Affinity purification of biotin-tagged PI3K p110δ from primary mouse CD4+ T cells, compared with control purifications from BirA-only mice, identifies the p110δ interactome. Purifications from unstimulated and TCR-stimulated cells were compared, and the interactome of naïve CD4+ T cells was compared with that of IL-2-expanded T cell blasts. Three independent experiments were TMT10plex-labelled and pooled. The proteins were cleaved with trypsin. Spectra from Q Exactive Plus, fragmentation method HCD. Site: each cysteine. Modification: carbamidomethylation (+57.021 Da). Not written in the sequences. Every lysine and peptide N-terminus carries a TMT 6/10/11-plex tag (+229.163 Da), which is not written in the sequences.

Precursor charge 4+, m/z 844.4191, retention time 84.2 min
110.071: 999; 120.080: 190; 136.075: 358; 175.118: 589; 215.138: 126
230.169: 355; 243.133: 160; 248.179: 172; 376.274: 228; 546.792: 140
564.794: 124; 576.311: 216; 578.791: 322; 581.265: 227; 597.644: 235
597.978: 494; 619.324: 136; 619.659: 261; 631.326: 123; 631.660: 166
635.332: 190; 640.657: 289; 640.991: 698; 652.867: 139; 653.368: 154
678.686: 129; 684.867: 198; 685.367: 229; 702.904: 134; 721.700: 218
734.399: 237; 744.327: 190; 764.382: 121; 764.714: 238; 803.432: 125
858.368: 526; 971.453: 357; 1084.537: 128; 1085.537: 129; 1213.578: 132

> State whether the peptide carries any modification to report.
Yes, as follows: oxidation on M4.

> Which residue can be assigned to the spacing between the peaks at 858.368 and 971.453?
The match is leucine or isoleucine (L/I): gap 113.085, residue mass 113.084.

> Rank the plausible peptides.
LAQM[Oxidation]CGLHIVVHADELEELINYYQDR 0.99

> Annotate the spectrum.
immonium H 110.071, immonium Y 136.075, y1+ 175.118, internal EL-CO 215.138, intact tag 230.169, internal EL 243.133, b8++ 578.791, y4+ 581.265, b14+++ 597.644, b14+++ isotope 597.978, b9++ 635.332, b15+++ 640.657, b10++ 684.867, b10++ isotope 685.367, b11++ 734.399, y5+ 744.327, b18+++ 764.382, b18+++ isotope 764.714, y6+ 858.368, y7+ 971.453, y8+ 1084.537, y8+ isotope 1085.537, y9+ 1213.578

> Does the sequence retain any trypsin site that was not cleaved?
None were missed.